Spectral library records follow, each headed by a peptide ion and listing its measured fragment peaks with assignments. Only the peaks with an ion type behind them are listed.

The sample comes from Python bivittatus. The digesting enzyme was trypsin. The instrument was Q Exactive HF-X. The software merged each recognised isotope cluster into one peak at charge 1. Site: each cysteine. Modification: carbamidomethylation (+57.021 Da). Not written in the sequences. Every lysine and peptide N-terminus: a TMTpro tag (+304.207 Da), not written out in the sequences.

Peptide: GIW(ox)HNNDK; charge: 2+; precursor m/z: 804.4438
x=110.072 y=84 = H immonium; x=305.214 y=195 = tag ion; x=362.236 y=463 = b(1); x=447.326 y=249 = a(2); x=451.320 y=450 = y(1);
x=475.320 y=545 = b(2); x=558.282 y=54 = y(6)-H2O 2+; x=566.348 y=106 = y(2); x=649.399 y=51 = a(3); x=677.394 y=338 = b(3);
x=680.392 y=153 = y(3); x=777.408 y=50 = y(4)-NH3; x=786.460 y=107 = a(4); x=794.432 y=313 = y(4); x=814.452 y=159 = b(4);
x=900.499 y=57 = a(5); x=928.494 y=133 = b(5); x=931.491 y=260 = y(5); x=1042.539 y=82 = b(6); x=1115.556 y=367 = y(6)-H2O;
x=1133.562 y=72 = y(6); x=1139.553 y=41 = b(7)-H2O; x=1157.567 y=338 = b(7); x=1607.875 y=1000 = prec
ID confidence: high, 90%